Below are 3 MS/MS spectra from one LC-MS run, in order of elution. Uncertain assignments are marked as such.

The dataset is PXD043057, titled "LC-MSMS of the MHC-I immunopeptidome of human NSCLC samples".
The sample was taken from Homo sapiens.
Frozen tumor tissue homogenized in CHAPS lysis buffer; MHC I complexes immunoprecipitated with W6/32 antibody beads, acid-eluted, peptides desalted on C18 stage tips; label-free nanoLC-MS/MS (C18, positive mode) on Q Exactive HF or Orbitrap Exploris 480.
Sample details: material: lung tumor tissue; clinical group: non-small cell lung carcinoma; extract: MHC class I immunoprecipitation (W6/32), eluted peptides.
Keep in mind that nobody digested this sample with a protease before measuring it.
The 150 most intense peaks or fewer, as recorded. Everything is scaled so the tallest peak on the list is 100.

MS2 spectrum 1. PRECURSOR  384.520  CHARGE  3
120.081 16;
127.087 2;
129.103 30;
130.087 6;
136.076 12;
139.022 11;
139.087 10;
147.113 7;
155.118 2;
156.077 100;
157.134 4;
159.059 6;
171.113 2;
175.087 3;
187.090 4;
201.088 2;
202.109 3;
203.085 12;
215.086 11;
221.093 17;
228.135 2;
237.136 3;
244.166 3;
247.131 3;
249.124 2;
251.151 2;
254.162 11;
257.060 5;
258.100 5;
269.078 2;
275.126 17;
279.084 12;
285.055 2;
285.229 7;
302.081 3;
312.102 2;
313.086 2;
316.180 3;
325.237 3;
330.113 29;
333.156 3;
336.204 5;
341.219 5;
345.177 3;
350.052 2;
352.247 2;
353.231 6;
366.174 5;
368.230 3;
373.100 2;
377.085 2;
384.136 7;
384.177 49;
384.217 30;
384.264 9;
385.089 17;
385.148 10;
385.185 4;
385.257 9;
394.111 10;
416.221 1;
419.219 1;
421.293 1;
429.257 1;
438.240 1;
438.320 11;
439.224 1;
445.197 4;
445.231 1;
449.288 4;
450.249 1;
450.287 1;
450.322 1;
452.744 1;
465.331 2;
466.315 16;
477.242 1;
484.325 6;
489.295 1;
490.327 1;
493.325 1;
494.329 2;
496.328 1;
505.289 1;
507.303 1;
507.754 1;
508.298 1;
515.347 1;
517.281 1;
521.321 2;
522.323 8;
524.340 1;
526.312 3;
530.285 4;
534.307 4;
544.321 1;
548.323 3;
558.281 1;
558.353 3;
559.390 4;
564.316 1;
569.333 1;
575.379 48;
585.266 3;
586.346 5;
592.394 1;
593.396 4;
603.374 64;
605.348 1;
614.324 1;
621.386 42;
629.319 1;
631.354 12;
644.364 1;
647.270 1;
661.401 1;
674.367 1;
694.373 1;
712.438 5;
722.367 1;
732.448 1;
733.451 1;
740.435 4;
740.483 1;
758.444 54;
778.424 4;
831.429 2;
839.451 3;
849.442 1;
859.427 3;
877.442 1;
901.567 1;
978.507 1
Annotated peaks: y1 +H (156.077), y4 +VLH (505.289), y6 +PR (758.444), b2 +M[+15.9949]M (279.084), b3 +D (394.111), b5 +PR (647.270), b7 +VL (859.427), y2-H2O (275.126), y5-NH3 (644.364), b2-CH4SO (215.086), b3-CH4SO (330.113), a7 (831.429), PRV internal (353.231), PRVL internal (466.315), PRVLH internal (603.374)
Peptide matches:
1. M[+15.9949]MDPRVLHH (prob. 0.60)
2. MM[+15.9949]DPRVLHH (prob. 0.10)
Localization is not certain.

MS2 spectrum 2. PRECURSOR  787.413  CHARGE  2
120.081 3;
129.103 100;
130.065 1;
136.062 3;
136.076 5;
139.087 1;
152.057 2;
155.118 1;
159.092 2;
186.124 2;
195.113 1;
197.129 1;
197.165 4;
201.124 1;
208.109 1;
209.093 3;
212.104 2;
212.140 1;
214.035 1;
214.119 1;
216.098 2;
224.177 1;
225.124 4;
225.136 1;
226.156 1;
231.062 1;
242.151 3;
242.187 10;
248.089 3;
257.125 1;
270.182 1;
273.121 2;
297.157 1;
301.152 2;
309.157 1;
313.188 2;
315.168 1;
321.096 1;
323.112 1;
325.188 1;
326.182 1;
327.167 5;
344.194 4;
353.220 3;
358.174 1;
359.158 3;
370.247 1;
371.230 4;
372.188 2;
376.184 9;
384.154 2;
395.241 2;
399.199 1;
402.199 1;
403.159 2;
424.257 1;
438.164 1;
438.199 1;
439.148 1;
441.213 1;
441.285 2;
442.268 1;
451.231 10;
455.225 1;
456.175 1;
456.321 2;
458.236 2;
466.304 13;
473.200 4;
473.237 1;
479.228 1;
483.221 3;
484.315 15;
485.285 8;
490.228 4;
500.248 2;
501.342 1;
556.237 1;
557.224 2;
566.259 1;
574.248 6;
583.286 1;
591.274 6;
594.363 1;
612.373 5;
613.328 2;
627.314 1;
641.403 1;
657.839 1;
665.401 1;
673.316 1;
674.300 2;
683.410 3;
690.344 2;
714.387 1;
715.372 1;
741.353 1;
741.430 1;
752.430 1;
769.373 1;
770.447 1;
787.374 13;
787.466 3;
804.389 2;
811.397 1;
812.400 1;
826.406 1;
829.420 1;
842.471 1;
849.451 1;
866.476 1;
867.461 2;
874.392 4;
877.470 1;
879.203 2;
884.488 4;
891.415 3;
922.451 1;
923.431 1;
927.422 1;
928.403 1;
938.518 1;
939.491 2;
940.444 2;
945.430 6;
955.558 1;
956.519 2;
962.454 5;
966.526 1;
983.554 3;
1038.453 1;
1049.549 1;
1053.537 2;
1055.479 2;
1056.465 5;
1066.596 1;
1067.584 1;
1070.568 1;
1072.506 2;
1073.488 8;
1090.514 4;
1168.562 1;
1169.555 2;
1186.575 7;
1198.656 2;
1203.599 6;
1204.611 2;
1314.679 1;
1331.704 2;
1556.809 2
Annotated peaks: y2 +ND (248.089), y3 +K (376.184), y4 +N (490.228), y5 +T (591.274), y6 +V (690.344), y7 +N (804.389), y8 +S (891.415), y9 +A (962.454), y10 +Q (1090.514), y11 +L (1203.599), y12 +K (1331.704), b3 +[+42.0106]-SLK (371.230), b4 +L (484.315), b5 +Q (612.373), b6 +A (683.410), b7 +S (770.447), b8 +N (884.488), b9 +V (983.554), b11 +TN (1198.656), y2-NH3 (231.062), y3-H2O (358.174), y3-NH3 (359.158), y4-NH3 (473.200), y5-NH3 (574.248), y6-NH3 (673.316), y8-NH3 (874.392), y9-NH3 (945.430), y10-H2O (1072.506), y10-NH3 (1073.488), y11-NH3 (1186.575), y12-NH3 (1314.679), y12-NH3++ (657.839), y13-NH3++ (714.387), b2-H2O (225.124), b3-H2O (353.220), b4-H2O (466.304), b5-H2O (594.363), b6-H2O (665.401), b7-H2O (752.430), b8-H2O (866.476), b8-NH3 (867.461), b9-NH3 (966.526), b10-H2O (1066.596), b10-NH3 (1067.584), a4 (456.321), a9 (955.558), ASN internal (273.121), NVT-H2O internal (297.157), SNV internal (301.152), LQA internal (313.188), NVT internal (315.168), TNK-H2O internal (326.182), TNK internal (344.194), KLQ internal (370.247), ASNV internal (372.188), SNVT internal (402.199), KLQA internal (441.285), TNKN internal (458.236), y11 isotope (1204.611)
Peptide matches:
1. [+42.0106]-SLKLQASNVTNKND (prob. 0.99)
Share of listed intensity explained: 40%
Source protein: RNA-binding protein Raly (RALY, Q9UKM9)

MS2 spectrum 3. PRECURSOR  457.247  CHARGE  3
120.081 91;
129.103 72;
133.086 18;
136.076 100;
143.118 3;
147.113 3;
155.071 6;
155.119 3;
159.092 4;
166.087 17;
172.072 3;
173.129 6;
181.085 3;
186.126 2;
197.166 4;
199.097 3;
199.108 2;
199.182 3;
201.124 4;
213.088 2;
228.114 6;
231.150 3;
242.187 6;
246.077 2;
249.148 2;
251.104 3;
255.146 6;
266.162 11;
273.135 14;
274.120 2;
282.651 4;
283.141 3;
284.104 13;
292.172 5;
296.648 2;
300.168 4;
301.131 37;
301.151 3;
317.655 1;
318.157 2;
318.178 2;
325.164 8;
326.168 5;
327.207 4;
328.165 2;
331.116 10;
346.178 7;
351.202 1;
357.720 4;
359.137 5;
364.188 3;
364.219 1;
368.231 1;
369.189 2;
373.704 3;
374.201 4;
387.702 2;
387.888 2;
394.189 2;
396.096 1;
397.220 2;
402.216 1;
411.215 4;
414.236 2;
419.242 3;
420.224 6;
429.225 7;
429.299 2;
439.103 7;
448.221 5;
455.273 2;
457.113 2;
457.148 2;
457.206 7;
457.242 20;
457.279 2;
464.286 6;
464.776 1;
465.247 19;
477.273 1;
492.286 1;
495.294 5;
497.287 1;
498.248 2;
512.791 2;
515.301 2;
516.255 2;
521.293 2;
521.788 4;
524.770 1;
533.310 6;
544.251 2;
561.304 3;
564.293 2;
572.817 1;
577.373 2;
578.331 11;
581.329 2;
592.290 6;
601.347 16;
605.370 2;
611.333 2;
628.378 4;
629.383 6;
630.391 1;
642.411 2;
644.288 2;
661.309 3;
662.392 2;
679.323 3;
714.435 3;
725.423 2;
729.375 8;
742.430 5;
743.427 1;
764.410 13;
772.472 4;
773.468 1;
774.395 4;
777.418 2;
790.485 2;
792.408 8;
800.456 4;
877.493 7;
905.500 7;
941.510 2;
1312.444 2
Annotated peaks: y1 +F (166.087), y4 +KGN (465.247), y5 +I (578.331), y8 +YSL (941.510), b2 +YH (301.131), b3 +K (429.225), b4 +Y (592.290), b4++ (296.648), b5 +S (679.323), b6 +L (792.408), b7 +I (905.500), y4-NH3 (448.221), y5-NH3 (561.304), b3-H2O (411.215), b5-H2O (661.309), b6-H2O (774.395), b6-H2O++ (387.702), a2 (273.135), a4 (564.293), a6 (764.410), a7 (877.493), GN internal (172.072), SL-CO internal (173.129), KG internal (186.126), SL internal (201.124), IK internal (242.187), YS internal (251.104), HK internal (266.162), KGN internal (300.168), YSL-H2O internal (346.178), YSL internal (364.188), YSLI internal (477.273), KYSL internal (492.286), HKYS internal (516.255), immonium F (120.081), immonium Y (136.076)
Peptide matches:
1. YHKYSLIKGNF (prob. 0.98)
Share of listed intensity explained: 51%
Source protein: Protein S100-A8 (S100A8, P05109)